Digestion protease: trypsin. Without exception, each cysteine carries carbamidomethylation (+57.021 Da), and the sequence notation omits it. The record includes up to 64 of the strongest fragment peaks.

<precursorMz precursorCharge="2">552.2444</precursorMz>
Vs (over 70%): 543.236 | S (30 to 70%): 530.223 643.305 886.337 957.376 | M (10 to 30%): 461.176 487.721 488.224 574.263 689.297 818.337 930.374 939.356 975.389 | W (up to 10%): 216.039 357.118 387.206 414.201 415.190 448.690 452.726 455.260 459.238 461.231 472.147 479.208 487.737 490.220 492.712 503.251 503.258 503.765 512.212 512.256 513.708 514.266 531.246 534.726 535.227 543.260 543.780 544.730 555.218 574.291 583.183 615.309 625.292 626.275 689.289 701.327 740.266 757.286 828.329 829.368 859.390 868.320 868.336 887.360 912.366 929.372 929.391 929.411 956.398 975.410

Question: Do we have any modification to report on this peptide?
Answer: Yes. Modification list: phosphorylation on Y6.

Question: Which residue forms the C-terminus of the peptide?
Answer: It is lysine (K).

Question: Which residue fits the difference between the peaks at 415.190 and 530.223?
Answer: The residue mass of aspartate (D) is 115.027, which matches the gap of 115.033.

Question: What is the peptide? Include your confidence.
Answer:
1. EREDLY(+79.97)AK, probability 0.99

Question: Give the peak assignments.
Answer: 461.176 y_3+, 574.263 y_4+, 689.289 y_5+, 818.337 y_6+, 487.721 y_7++, 415.190 b_3+, 530.223 b_4+, 643.305 b_5+, 886.337 b_6+, 957.376 b_7+, 479.208 y_7-NH3++, 512.212 b_4-H2O+, 625.292 b_5-H2O+, 626.275 b_5-NH3+, 868.320 b_6-H2O+, 939.356 b_7-H2O+, 615.309 a_5+, 929.372 a_7+, 503.251 precursor-H3PO4++, 543.236 precursor-H2O++, 472.147 int. DLY(+79.97), 514.266 int. REDL, 488.224 y_7++ iso1

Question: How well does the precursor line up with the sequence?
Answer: We calculate m/z 552.2421, so the error is +4.2 ppm.